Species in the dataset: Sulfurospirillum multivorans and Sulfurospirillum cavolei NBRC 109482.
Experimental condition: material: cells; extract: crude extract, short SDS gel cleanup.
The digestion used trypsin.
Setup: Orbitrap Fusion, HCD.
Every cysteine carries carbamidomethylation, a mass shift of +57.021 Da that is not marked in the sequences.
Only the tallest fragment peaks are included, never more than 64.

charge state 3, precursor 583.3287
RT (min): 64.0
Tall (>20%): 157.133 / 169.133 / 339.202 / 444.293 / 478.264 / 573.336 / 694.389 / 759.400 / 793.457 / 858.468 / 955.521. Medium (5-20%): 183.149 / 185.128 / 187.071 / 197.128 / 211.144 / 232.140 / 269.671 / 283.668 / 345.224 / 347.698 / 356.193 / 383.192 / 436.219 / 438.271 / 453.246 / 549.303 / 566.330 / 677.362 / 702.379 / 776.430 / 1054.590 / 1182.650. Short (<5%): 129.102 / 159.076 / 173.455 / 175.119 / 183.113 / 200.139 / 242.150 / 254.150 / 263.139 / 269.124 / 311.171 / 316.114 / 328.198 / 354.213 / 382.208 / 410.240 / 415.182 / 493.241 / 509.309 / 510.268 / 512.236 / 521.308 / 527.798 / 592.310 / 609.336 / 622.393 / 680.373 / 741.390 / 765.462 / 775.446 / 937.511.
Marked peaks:
759.40	y7
955.52	y9
478.26	y9^2
793.46	b8
169.13	internal-VP-CO
858.47	y8
339.20	internal-PIQ
573.34	y5
157.13	a2
694.39	b7
444.29	y4
345.22	y3
185.13	b2
232.14	y2
677.36	b7-NH3
356.19	b4
197.13	internal-VP
566.33	b6
702.38	y6
438.27	internal-PIQV
776.43	b8-NH3
1054.59	y10
549.30	b6-NH3
183.15	internal-PI-CO
453.25	b5
187.07	internal-GE
436.22	b5-NH3
1182.65	y11
211.14	internal-PI
383.19	internal-PVGE
175.12	y1
254.15	internal-PVG
242.15	b3
328.20	y3-NH3
741.39	y7-H2O
937.51	y9-H2O
159.08	internal-GE-CO
512.24	internal-PVGEE
316.11	internal-GEE
382.21	internal-LGNP
527.80	y10^2
269.12	internal-GNP
415.18	internal-VGEE
765.46	a8
775.45	b8-H2O
Best candidate: ALGNPIQVPVGEEVLGR
Conf.: very high
Mods: none
Calculated monoisotopic mass: 1746.9628 Da
Precursor error: +0.8 ppm
Bond coverage: 15 of 16
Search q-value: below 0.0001
Measured neutral mass: 1746.964 Da